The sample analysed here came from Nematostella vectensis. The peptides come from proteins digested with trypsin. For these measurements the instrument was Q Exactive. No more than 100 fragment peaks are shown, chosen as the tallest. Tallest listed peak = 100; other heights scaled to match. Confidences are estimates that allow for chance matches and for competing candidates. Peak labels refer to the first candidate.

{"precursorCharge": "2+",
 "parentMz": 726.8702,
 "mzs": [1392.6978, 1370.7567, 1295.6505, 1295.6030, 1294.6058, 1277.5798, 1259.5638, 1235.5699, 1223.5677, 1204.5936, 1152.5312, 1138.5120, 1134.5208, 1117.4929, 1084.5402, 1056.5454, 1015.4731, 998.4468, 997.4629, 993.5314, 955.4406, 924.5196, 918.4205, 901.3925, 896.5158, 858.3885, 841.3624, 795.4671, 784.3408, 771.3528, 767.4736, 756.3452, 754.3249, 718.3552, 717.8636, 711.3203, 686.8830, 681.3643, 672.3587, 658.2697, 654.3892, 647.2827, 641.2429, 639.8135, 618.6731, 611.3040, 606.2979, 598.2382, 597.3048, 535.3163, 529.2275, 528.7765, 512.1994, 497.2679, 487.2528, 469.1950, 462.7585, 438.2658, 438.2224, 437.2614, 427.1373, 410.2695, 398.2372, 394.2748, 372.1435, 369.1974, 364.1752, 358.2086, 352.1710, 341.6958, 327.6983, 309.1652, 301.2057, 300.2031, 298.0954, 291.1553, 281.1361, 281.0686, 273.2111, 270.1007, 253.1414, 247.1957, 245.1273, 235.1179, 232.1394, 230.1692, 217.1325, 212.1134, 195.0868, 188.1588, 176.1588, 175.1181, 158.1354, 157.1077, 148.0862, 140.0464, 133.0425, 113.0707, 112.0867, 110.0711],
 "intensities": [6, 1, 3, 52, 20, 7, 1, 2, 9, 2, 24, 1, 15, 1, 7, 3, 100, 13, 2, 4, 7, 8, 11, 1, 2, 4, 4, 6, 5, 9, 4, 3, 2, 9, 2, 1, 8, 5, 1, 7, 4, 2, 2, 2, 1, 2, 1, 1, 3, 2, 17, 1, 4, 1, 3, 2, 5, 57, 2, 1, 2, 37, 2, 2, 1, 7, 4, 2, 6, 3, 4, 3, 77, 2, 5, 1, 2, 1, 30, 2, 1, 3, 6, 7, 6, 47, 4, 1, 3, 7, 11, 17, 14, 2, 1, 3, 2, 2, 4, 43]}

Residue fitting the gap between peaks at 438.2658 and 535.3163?
The observed gap, 97.0505, agrees with the residue mass of proline (P), 97.0528.

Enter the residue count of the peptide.
Residues: 10.

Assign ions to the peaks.
175.1181 (y(1)); 232.1394 (y(2)); 369.1974 (y(3)); 529.2275 (y(4)); 658.2697 (y(5)); 771.3528 (y(6)); 918.4205 (y(7)); 1015.4731 (y(8)); 1152.5312 (y(9)); 301.2057 (b(1)); 438.2658 (b(2)); 535.3163 (b(3)); 795.4671 (b(5)); 398.2372 (b(5)²⁺); 462.7585 (b(6)²⁺); 1084.5402 (b(7)); 611.3040 (b(8)²⁺); 639.8135 (b(9)²⁺); 157.1077 (y(1)-H2O); 352.1710 (y(3)-NH3); 512.1994 (y(4)-NH3); 641.2429 (y(5)-NH3); 754.3249 (y(6)-NH3); 901.3925 (y(7)-NH3); 997.4629 (y(8)-H2O); 998.4468 (y(8)-NH3); 1134.5208 (y(9)-H2O); 273.2111 (a(1)); 410.2695 (a(2)); 767.4736 (a(5)); 1056.5454 (a(7)); 717.8636 (prec-H2O²⁺); 718.3552 (prec-NH3²⁺); 195.0868 (HG internal); 217.1325 (PF-CO internal); 235.1179 (HP internal); 245.1273 (PF internal); 270.1007 (C(+57.02)H-CO internal); 298.0954 (C(+57.02)H internal); 358.2086 (PFI internal); 427.1373 (EC(+57.02)H internal); 487.2528 (PFIE internal); 647.2827 (PFIEC(+57.02) internal); 784.3408 (PFIEC(+57.02)H internal); 110.0711 (Imm-H); 112.0867 (Imm-R-NH3); 133.0425 (Imm-C(cam)); 230.1692 (cleaved tag)

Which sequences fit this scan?
(+229.16)-AHPFIEC(+57.02)HGR, 99%

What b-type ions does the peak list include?
b1, b2, b3, b5, b6, b7, b8 and b9.

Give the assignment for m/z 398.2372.
Ion: b(5)²⁺. m/z: 398.2372. Corresponds to the first 5 residues (AHPFI), charge 2+.

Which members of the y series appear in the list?
y1, y2, y3, y4, y5, y6, y7, y8 and y9.

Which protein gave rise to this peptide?
Collagen IV NC1 domain-containing protein (V9GW22), residues 1668 to 1677 (other genes whose proteins hold it: 1).